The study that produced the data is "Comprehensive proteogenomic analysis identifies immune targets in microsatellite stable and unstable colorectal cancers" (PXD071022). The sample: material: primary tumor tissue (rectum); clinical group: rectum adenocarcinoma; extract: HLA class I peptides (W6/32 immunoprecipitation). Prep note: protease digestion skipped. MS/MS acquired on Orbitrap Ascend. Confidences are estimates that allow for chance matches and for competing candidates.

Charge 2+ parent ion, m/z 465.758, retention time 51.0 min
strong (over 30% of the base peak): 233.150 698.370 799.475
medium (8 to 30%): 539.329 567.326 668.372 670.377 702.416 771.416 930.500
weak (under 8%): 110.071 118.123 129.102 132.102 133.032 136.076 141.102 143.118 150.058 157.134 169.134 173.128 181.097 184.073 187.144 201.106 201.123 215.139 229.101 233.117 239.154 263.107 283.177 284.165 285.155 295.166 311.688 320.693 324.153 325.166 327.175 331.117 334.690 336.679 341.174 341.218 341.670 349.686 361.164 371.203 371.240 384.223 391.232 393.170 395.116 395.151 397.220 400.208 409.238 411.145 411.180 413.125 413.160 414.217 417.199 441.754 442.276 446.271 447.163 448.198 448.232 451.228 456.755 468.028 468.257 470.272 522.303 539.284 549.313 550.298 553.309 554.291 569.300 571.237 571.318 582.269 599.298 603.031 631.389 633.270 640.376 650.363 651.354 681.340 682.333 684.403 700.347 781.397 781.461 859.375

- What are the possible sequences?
  MPGKNAVTL
P(correct): 0.99
Also possible: none in contention

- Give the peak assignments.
  y1	132.102
y2	233.150
y7	702.416
y8	799.475
b2	229.101
b4	414.217
b6	599.298
b7	698.370
b7^2	349.686
b8^2	400.208
y2-18	215.139
y7-18	684.403
y8-18	781.461
y8-18^2	391.232
b6-17	582.269
b7-17	681.340
b7-17^2	341.174
b8-18	781.397
a2	201.106
p-18^2	456.755
int(VT-28)	173.128
int(VT)	201.123
int(PGK)	283.177
int(NAV)	285.155
int(GKNA)	371.203
int(PGKN)	397.220
int(PGKNA)	468.257
int(PGKNAV)	567.326